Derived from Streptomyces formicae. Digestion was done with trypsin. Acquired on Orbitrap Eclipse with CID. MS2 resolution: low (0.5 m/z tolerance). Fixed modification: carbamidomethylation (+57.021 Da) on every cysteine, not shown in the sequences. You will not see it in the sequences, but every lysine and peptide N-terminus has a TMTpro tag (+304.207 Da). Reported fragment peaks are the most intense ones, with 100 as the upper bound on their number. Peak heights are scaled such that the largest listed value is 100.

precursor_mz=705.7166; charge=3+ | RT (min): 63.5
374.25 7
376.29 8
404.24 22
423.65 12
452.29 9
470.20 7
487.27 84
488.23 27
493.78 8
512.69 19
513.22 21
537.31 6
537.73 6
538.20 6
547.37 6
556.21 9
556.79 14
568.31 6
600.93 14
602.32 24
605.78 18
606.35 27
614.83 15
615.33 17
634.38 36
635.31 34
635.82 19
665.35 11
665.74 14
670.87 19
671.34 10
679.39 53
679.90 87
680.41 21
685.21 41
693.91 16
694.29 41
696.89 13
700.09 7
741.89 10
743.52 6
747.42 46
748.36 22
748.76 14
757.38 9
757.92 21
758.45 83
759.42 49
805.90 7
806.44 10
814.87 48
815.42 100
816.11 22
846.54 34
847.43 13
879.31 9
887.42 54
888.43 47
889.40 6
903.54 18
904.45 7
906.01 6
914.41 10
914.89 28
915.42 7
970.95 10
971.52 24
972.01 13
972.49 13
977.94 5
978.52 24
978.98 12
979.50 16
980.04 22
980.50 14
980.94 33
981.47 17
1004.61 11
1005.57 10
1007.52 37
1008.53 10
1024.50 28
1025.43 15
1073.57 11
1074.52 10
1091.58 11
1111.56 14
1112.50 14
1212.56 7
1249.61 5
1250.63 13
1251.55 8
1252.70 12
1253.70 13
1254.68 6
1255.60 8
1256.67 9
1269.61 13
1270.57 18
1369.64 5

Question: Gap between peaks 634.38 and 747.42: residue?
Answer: The match is leucine or isoleucine (L/I): gap 113.04, residue mass 113.08.

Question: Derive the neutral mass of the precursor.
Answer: By the relation M = (m/z − 1.00728) × 3, M is 2114.128 Da.

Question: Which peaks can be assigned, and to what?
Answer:
  487.27 y4
  602.32 y5 +D
  758.45 y7 +GV
  887.42 y8 +E
  1024.50 y9 +H
  513.22 y9^2
  1111.56 y10 +S
  556.21 y10^2
  1212.56 y11 +T
  1269.61 y12 +G
  685.21 y13^2 +V
  741.89 y14^2 +I
  404.24 b1 +V
  634.38 b3 +TE
  747.42 b4 +I
  374.25 b4^2
  846.54 b5 +V
  903.54 b6 +G
  1004.61 b7 +T
  1091.58 b8 +S
  615.33 b9^2 +H
  679.39 b10^2 +E
  757.38 b12^2 +GV
  815.42 b13^2 +D
  914.41 b15^2 +QA
  970.95 b16^2 +I
  470.20 y4-NH3
  547.37 y10-H2O^2
  1073.57 b8-H2O
  537.31 b8-H2O^2
  376.29 a1
  488.23 y4+i
  748.36 b4+i
  759.42 y7+i
  847.43 b5+i
  904.45 b6+i
  1025.43 y9+i

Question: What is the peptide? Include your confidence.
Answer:
- VTEIVGTSHEGVDQAIR, 99%

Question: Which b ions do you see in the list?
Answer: b1, b3, b4, b5, b6, b7, b8, b9, b10, b12, b13, b15 and b16.

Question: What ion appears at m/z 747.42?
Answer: The peak at m/z 747.42 belongs to b4, i.e. the first 4 residues (VTEI), charge 1+.

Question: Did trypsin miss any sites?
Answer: There are none.

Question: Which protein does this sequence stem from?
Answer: Dodecin (COG3360) Flavin-binding (KY5_7463c, A0A291QL89), residues 8 to 24.